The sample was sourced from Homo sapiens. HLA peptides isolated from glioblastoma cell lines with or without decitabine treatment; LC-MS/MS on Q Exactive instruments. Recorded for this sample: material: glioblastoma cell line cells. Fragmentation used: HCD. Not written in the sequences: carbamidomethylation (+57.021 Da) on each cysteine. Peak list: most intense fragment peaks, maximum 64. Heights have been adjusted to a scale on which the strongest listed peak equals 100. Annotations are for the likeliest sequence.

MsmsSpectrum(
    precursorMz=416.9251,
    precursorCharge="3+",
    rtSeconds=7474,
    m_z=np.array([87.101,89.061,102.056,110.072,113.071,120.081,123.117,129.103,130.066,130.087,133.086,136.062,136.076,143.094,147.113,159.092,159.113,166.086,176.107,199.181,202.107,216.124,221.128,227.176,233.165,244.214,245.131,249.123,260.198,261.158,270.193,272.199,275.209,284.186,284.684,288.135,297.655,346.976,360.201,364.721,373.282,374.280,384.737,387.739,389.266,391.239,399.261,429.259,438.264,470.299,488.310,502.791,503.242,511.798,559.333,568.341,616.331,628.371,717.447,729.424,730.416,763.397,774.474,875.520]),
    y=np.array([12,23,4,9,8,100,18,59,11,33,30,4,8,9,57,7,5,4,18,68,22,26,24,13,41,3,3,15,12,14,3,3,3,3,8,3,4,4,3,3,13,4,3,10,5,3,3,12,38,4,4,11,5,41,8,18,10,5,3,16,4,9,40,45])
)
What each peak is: 147.113 y1, 260.198 y2, 373.282 y3, 488.310 y4, 717.447 y6, 774.474 y7, 387.739 y7++, 875.520 y8, 438.264 y8++, 511.798 y9++, 568.341 y10++, 227.176 b2, 129.103 y1-H2O, 130.087 y1-NH3, 470.299 y4-H2O, 429.259 y8-H2O++, 502.791 y9-H2O++, 559.333 y10-H2O++, 199.181 a2, 221.128 FT-CO internal, 233.165 LF-CO internal, 249.123 FT internal, 261.158 LF internal, 120.081 Imm-F
Rank 1: ILFTGTKDLLK (prob. 0.99)
Modifications: none; Molecular formula: C59H101N13O16; Theoretical neutral mass: 1247.7489 Da; Error: +3.6 ppm; Explained intensity: 67%; Bonds covered: 9 of 10; Order not fixed by the main ion series: T6-K7